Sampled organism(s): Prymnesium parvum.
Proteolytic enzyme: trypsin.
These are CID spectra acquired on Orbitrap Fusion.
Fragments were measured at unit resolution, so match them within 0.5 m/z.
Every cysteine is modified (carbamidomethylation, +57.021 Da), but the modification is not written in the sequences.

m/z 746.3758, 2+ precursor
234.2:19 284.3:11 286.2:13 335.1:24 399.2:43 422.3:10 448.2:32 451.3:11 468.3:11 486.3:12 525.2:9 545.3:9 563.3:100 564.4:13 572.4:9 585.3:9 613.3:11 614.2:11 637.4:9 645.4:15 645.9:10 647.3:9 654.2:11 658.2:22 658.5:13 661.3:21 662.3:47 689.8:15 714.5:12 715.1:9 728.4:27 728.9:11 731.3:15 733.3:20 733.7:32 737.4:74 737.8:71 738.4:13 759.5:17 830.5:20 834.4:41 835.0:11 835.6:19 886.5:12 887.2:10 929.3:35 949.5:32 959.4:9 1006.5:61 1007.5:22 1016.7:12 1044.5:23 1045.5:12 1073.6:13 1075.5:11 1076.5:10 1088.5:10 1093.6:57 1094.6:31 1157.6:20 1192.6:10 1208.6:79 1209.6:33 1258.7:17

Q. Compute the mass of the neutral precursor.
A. Subtract 1.00728 from the m/z and multiply the result by 2: 1490.737 Da.

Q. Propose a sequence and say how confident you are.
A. LGIDSGDTAVDLTSK - confident

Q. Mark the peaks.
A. y2+ 234.2, b3+ 284.3, y3+ 335.1, b4+ 399.2, y4+ 448.2, b5-H2O+ 468.3, b5+ 486.3, b6-H2O+ 525.2, y5+ 563.3, y5+ isotope 564.4, b7+ 658.2, y6+ 662.3, y14++ 689.8, a8+ 731.3, y7+ 733.3, prec-H2O++ 737.4, b8+ 759.5, b9+ 830.5, y8+ 834.4, y9+ 949.5, y10+ 1006.5, y10+ isotope 1007.5, b11+ 1044.5, b11+ isotope 1045.5, y11-H2O+ 1075.5, y11+ 1093.6, y11+ isotope 1094.6, b12+ 1157.6, y12+ 1208.6, y12+ isotope 1209.6, b13+ 1258.7

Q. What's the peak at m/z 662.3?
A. The signal at m/z 662.3 is annotated y6+: the last 6 residues (VDLTSK), charge 1+.

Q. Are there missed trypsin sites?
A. No, none.

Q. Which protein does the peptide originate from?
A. RRM domain-containing protein (AB1Y20_013294, A0AB34IMT0), residues 115 to 129.

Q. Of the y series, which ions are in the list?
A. y2, y3, y4, y5, y6, y7, y8, y9, y10, y11, y12 and y14.